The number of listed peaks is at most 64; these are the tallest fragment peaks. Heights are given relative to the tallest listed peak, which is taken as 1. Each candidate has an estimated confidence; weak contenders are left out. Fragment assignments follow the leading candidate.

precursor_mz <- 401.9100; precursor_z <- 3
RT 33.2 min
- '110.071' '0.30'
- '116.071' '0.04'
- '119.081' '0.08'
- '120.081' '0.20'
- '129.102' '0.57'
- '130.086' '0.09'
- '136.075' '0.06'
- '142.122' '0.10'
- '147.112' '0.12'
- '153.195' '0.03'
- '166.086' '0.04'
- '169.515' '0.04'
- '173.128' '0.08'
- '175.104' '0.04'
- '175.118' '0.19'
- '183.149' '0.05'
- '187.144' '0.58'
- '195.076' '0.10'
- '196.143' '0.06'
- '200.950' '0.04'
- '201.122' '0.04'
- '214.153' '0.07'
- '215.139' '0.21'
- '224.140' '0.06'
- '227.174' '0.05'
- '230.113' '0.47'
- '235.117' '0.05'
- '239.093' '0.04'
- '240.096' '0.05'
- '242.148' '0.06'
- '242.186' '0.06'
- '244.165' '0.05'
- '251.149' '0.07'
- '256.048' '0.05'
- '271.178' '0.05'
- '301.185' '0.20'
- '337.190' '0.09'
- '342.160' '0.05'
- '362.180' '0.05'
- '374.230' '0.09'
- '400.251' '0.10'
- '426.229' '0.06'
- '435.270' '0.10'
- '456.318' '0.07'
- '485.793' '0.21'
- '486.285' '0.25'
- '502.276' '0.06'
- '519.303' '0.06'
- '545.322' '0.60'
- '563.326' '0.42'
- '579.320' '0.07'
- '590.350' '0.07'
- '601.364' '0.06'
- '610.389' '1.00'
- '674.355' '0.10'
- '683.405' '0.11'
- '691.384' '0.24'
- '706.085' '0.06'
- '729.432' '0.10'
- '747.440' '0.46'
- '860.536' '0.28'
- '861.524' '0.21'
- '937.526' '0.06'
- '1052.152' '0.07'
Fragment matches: {"147.112": "y1 +K", "244.165": "y2 +P", "301.185": "y3 +G", "400.251": "y4 +V", "610.389": "y6 +PL", "747.440": "y7 +H", "374.230": "y7^2", "860.536": "y8 +I", "545.322": "y10^2 +TQ", "215.139": "b2 +IT", "129.102": "y1-H2O", "130.086": "y1-NH3", "486.285": "y9-NH3^2", "337.190": "b6-NH3^2", "187.144": "a2", "214.153": "int(QI-CO)", "230.113": "int(TQ)", "235.117": "int(HP)", "242.148": "int(QI)", "251.149": "int(IH)", "110.071": "imm(H)"}
Best candidate: ITQIHPLVGPK via the M+1 peak (fairly high, 90%)
Theoretical neutral mass: 1201.7183 Da | Bond coverage: 9 of 10 | Protein's organism: Homo sapiens

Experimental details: Sampled organism(s): Homo sapiens. Enzyme: trypsin. Fragmentation: HCD.